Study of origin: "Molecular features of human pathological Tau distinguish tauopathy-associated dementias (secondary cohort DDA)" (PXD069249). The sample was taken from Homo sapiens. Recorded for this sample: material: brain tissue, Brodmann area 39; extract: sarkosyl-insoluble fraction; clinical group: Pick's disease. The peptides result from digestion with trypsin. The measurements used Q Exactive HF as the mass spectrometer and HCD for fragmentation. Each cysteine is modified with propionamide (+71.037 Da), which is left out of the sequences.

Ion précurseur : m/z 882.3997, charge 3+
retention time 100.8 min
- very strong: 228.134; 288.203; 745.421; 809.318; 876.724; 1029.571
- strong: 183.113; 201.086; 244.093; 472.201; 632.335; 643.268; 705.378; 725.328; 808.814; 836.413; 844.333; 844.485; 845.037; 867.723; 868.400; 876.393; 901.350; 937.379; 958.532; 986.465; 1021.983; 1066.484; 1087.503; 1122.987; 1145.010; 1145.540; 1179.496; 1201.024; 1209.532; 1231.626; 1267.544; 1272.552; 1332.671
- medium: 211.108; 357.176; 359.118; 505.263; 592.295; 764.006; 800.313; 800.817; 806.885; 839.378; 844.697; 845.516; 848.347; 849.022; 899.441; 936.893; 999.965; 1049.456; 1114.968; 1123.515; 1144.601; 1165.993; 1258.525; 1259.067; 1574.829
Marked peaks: no ion series assigned
Best hit: unknown